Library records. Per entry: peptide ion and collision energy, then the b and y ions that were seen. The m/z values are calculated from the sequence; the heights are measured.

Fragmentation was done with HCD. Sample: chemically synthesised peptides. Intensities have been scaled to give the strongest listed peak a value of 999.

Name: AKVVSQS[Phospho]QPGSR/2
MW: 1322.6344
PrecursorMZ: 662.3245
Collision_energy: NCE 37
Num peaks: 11
175.119 200 y1
200.139 999 b2
299.208 579 b3
398.276 190 b4
416.225 789 y4
544.284 220 y5
626.806 90 y11^2+
711.282 160 y6
926.373 260 y8
1025.441 190 y9
1124.510 160 y10

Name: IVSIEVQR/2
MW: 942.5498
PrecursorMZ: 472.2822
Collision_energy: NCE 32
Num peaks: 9
175.119 70 y1
213.160 130 b2
300.192 30 b3
303.178 20 y2
402.246 80 y3
531.289 150 y4
644.373 80 y5
731.405 999 y6
830.473 130 y7

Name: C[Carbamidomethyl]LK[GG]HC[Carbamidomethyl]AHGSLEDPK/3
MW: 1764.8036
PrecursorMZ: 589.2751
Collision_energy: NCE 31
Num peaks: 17
147.113 90 y1
244.166 869 y2
274.122 30 b2
488.235 10 y4
511.226 50 b7^2+
516.260 70 b3
539.737 30 b8^2+
583.253 70 b9^2+
625.783 70 y11^2+
639.795 50 b10^2+
653.319 20 b4
704.316 70 b11^2+
745.373 30 y7
746.852 40 y12^2+
761.830 999 b12^2+
884.387 30 b6
1021.445 40 b7

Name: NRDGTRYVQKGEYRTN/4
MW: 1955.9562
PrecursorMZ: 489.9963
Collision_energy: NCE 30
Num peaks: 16
350.678 67 b6^2+
386.178 333 b3
390.210 133 y3
419.879 133 y10^3+
425.890 200 b11^3+
432.210 133 b7^2+
468.904 133 b12^3+
481.744 932 b8^2+
524.602 266 y13^3+
545.773 999 b9^2+
553.273 533 y4
609.821 533 b10^2+
629.315 67 y10^2+
682.315 200 y5
739.337 733 y6
867.432 67 y7

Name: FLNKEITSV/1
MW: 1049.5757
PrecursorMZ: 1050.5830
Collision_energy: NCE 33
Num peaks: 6
261.160 330 b2
375.203 290 b3
503.298 220 b4
632.340 999 b5
745.424 320 b6
846.472 80 b7

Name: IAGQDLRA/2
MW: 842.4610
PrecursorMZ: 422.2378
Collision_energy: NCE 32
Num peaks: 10
185.128 190 b2
242.150 10 b3
246.156 40 y2
359.240 559 y3
370.208 10 b4
474.267 150 y4
485.235 20 b5
602.326 70 y5
659.347 999 y6
730.384 979 y7